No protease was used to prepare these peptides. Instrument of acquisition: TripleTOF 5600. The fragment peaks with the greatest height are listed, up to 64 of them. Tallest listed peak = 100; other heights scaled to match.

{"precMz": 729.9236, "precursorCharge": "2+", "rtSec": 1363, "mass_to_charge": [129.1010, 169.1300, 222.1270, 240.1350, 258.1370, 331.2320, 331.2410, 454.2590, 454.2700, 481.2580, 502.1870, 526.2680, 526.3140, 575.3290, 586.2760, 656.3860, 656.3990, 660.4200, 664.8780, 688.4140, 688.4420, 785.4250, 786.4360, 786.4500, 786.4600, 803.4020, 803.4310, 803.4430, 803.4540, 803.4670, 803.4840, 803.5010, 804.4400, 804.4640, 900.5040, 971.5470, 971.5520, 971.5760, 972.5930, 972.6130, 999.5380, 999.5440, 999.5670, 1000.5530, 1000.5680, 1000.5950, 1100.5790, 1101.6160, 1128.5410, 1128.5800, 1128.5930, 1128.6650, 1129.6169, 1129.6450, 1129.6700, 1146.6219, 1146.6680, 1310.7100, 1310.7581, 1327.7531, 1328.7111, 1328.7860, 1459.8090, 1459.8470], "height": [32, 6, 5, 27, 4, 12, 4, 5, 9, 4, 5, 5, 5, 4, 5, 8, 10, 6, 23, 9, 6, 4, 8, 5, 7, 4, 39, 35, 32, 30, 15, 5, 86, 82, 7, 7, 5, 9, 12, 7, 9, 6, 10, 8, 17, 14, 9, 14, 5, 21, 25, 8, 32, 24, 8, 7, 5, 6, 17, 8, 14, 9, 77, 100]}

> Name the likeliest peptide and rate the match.
LFRGTLDPVEKAL - near certain

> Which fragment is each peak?
y3 at 331.2320 | b5 at 575.3290 | y6 at 656.3990 | a6 at 660.4200 | y12-NH3++ at 664.8780 | b6 at 688.4140 | b7-H2O at 785.4250 | b7 at 803.4430 | b8 at 900.5040 | a9 at 971.5760 | b9 at 999.5670 | b10 at 1128.5930 | b12-NH3 at 1310.7100 | b12 at 1327.7531 | y12-NH3 at 1328.7111

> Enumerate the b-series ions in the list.
b5, b6, b7, b8, b9, b10 and b12.

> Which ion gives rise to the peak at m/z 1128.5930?
The m/z 1128.5930 peak is b10, meaning the first 10 residues (LFRGTLDPVE), charge 1+.

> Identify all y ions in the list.
y3 and y6.